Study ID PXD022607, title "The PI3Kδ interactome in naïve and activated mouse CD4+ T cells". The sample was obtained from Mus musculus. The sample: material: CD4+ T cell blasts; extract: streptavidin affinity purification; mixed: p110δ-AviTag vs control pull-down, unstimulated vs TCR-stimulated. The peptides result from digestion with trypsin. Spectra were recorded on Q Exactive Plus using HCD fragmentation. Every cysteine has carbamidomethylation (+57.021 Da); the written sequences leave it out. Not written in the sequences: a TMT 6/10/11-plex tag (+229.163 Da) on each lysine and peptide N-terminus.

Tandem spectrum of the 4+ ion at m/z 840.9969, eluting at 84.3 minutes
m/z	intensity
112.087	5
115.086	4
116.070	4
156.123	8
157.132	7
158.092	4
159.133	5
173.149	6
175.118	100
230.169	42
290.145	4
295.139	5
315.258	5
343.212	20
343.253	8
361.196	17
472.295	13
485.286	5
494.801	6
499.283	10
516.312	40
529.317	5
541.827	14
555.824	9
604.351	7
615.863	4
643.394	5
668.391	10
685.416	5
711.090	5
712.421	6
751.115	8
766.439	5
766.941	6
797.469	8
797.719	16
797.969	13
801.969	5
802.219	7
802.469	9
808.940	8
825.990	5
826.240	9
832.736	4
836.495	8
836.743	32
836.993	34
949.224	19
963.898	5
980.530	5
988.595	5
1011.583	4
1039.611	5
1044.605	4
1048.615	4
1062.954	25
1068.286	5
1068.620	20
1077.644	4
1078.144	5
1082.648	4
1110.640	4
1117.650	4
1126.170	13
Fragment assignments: y1 = 175.118, y2 = 290.145, y4 = 516.312, y6 = 988.595, y6^2 = 494.801, y8^2 = 615.863, y14^2 = 1077.644, y15^2 = 1126.170, y15^3 = 751.115, y22^3 = 963.898, b1 = 343.253, b2 = 472.295, b3 = 529.317, b4 = 685.416, b4^2 = 343.212, b8^2 = 499.283, b9 = 1110.640, b9^2 = 555.824, b10^2 = 604.351, b13^2 = 766.439, b16^3 = 711.090, b20^3 = 949.224, b23^3 = 1062.954, y1-17 = 158.092, b4-17 = 668.391, b8-17 = 980.530, a1 = 315.258, a9 = 1082.648, precursor-18^4 = 836.495, precursor-17^4 = 836.743, R-17 immonium = 112.087, whole tag = 230.169, b13^2 M+1 = 766.941, precursor-17^4 M+1 = 836.993, y14^2 M+1 = 1078.144
ID: IEGRPGASLPPLNLKELEKDLIDR [very high]
Mods: only the fixed ones
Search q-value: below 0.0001